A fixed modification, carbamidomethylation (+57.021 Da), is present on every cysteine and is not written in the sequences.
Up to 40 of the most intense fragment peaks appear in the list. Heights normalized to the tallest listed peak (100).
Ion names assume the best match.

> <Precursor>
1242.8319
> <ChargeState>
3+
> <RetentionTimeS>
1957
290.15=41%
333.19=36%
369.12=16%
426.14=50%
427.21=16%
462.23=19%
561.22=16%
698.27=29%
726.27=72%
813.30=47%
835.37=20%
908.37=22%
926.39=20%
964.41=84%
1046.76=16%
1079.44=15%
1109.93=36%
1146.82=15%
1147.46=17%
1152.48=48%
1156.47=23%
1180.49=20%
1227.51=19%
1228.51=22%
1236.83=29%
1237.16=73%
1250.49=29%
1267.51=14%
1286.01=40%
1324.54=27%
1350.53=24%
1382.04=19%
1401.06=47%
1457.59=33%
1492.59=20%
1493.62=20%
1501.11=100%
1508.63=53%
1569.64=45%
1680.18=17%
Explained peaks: y3 +TGR (333.19), y4 +E (462.23), y7 +CNV (835.37), y8 +E (964.41), y9 +D (1079.44), y10 +T (1180.49), y11 +S (1267.51), y12 +G (1324.54), y14 +PS (1508.63), y22 2+ (1250.49), y23 2+ +A (1286.01), y24 2+ +E (1350.53), y25 2+ +T (1401.06), y26 2+ +L (1457.59), y27 2+ +S (1501.11), y28 2+ +H (1569.64), y31 3+ +PGY (1152.48), b3 +CQ(-17.03)P (369.12), b4 +G (426.14), b6 +YH (726.27), b7 +S (813.30), b8 +L (926.39), b10 +TE (1156.47), b11 +A (1227.51), b19 2+ (1109.93), b25 2+ (1382.04), y27-NH3 2+ (1492.59), b8-H2O (908.37), a6 (698.27), p-H2O 3+ (1236.83), p-NH3 3+ (1237.16), b11 isotope (1228.51)
Interpretation: CQ(-17.03)PGYHSLTEAGCRPCSCNPSGSTDECNVETGR
Reliability: 70%
Observed mass: 3725.474 Da

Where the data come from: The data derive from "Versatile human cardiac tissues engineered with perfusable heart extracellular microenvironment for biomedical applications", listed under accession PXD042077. Organism: Sus scrofa domesticus. Peptides were generated by digestion with trypsin. Acquisition details: instrument Q Exactive HF, fragmentation HCD.